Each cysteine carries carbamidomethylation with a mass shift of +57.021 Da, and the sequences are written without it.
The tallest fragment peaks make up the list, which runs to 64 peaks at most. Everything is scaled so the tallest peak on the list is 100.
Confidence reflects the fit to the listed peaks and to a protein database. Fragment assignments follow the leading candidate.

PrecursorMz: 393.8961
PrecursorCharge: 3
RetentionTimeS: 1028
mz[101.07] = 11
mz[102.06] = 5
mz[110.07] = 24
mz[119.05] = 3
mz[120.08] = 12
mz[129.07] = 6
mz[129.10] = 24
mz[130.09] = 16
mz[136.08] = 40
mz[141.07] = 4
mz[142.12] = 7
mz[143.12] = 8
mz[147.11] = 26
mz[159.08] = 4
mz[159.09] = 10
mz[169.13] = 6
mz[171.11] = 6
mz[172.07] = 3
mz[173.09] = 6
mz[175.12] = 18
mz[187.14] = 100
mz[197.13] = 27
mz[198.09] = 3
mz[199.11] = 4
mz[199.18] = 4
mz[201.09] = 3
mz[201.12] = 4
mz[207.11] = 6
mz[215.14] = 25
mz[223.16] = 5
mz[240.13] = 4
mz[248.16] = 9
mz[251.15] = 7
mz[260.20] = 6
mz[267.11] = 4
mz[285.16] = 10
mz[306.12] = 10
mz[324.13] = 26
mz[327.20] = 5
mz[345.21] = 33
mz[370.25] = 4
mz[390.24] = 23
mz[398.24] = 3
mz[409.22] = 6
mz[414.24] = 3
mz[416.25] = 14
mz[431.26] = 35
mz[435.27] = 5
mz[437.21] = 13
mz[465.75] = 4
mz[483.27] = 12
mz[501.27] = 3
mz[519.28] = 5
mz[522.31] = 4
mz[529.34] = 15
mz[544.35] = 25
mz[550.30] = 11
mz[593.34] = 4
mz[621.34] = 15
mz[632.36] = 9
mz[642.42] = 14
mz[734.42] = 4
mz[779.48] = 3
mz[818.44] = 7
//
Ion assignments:
- Imm-E, 102.06
- Imm-H, 110.07
- y1-18, 129.10
- y1-17, 130.09
- internal IG-28, 143.12
- y1, 147.11
- internal IG, 171.11
- a2, 187.14
- b2-18, 197.13
- internal PT, 199.11
- b2, 215.14
- internal HL-28, 223.16
- y2, 248.16
- internal HL, 251.15
- internal EH, 267.11
- internal GEH-18, 306.12
- internal GEH, 324.13
- y3-18, 327.20
- y3, 345.21
- y7^2, 390.24
- y4-18, 398.24
- y4, 416.25
- internal HLLA, 435.27
- internal IGEH, 437.21
- y9^2, 483.27
- y5, 529.34
- y6, 642.42
- y7, 779.48
Match: TIGEHLLAPTK (firm)
Molecular formula: C53H90N14O16 | Precursor error: +0.5 ppm | Matched intensity: 60% | Bond coverage: 8 of 10 | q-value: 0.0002 | From protein: Phosphoribosylformylglycinamidine cyclo-ligase (purM, Q9KPY6) | Residues: 217-227 | Organism: Vibrio cholerae | Neutral mass: 1178.666 Da | Order taken from the database: T1-I2, G3-E4

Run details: This sample is of Vibrio cholerae O1 biovar El Tor str. N16961 origin. Recorded for this sample: strain: N16961; material: membrane fraction; fraction: gel band 10. The enzyme used for digestion was trypsin. Source instrument: Orbitrap Fusion Lumos.